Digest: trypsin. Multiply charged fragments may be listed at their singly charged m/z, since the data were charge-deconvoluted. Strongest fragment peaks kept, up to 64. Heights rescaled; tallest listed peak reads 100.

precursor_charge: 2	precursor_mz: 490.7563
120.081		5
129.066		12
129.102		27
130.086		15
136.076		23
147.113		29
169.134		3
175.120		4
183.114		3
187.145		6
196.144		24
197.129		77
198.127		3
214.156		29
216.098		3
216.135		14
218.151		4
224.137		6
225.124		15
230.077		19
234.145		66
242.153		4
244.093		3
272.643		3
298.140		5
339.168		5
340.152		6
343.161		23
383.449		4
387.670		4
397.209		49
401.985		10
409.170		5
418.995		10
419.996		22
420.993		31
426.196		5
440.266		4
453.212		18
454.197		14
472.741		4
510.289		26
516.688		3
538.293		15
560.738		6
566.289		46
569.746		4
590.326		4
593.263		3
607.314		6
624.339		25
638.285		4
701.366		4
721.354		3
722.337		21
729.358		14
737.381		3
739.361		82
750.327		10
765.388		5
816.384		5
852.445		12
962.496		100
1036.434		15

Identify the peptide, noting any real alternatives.
QIDNLYSK
Confidence: firm

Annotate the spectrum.
y1-18 129.102, y1-17 130.086, immonium Y 136.076, y1 147.113, a2 214.156, y2-18 216.135, b2-18 224.137, b2-17 225.124, internal-DN 230.077, y2 234.145, b2 242.153, b3-18 339.168, b3-17 340.152, internal-IDN 343.161, y3 397.209, b4-18 453.212, b4-17 454.197, y4 510.289, b5-18 566.289, y5-17 607.314, y5 624.339, y6-18 721.354, y6-17 722.337, b6-18 729.358, y6 739.361, b7-18 816.384, y7 852.445

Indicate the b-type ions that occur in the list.
b2.

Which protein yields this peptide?
Bifunctional coenzyme A synthase (LOC113499988, A0A7E5W6Z1, Trichoplusia ni), residues 77 to 84.